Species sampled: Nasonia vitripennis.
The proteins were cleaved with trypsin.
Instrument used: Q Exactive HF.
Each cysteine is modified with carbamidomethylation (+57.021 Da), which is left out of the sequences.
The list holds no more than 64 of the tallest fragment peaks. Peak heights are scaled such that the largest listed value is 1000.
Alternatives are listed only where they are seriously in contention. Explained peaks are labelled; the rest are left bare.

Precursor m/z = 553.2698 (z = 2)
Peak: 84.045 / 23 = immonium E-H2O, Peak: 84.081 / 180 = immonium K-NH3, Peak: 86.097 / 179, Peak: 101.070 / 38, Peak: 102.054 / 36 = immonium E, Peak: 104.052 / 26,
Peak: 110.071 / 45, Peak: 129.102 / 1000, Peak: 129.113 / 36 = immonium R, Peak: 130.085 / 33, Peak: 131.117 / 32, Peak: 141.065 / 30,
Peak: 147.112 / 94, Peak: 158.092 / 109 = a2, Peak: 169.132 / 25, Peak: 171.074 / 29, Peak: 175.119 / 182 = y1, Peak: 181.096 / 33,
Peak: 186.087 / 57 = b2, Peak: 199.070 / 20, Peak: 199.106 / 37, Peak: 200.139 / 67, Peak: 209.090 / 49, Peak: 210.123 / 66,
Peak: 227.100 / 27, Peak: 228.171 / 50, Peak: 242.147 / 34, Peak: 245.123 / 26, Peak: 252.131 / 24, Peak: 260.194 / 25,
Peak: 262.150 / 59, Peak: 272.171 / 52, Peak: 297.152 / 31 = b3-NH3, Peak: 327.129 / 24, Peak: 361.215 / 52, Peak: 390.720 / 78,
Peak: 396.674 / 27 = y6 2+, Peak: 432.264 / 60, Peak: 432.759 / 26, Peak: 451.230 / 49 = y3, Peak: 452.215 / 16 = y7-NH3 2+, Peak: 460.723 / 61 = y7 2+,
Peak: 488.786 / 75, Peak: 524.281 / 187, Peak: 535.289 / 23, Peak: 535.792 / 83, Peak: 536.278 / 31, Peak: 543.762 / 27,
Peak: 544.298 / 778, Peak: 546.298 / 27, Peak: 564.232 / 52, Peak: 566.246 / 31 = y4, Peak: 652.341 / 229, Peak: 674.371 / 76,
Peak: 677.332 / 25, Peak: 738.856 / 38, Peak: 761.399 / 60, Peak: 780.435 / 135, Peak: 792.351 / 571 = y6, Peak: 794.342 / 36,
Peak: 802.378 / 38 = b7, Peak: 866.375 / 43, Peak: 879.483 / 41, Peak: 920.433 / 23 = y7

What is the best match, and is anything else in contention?
NAKPEDFER
Match probability: 99%
Alternative assignments: nothing close

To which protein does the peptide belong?
G-protein coupled receptors family 3 profile domain-containing protein (A0A7M7J1A8), residues 262 to 270 (shared; other genes: 1).

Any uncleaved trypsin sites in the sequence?
Zero missed sites.